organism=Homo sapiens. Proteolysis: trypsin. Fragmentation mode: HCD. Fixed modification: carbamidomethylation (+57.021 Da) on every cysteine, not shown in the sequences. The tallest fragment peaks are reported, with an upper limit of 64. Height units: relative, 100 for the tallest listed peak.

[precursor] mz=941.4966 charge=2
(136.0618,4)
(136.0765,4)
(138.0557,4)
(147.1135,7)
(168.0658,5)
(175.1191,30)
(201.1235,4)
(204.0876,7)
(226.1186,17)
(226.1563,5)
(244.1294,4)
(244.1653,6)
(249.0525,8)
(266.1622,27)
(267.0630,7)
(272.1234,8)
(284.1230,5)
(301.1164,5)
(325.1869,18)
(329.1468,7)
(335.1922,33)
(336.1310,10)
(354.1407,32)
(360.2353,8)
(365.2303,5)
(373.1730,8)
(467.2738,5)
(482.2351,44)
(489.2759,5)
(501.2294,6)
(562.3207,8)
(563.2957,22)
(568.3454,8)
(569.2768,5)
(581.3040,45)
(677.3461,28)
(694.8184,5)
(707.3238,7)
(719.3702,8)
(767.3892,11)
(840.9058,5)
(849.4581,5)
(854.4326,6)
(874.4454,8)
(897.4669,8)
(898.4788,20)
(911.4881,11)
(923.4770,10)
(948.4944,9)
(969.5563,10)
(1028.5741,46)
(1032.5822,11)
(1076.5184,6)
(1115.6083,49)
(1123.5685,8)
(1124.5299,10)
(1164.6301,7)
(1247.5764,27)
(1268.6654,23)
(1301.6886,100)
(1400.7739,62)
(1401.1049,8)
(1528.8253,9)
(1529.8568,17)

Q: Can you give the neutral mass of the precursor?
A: The expression (m/z − 1.00728) × 2 evaluates to 1880.979 Da.

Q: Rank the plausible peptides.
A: SEHKVWSPLVTEEGKR
Reliability: confident, 99%

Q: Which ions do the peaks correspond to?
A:
ion	m/z
y1	175.1191
internal-VT	201.1235
internal-HK	266.1622
b3-H2O	336.1310
b3	354.1407
y3	360.2353
internal-HKV	365.2303
b4	482.2351
y4	489.2759
b5-H2O	563.2957
b5	581.3040
y6	719.3702
b6	767.3892
y9	1028.5741
y10	1115.6083
y11	1301.6886

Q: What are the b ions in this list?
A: b3, b4, b5 and b6.

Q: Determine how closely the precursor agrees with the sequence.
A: The error is +2.2 ppm, given a calculated m/z of 941.4945.

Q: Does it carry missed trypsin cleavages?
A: 2, C-terminal to K4 and K15.

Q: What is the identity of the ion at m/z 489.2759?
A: m/z 489.2759 is identified as y4, representing the last 4 residues (EGKR), charge 1+.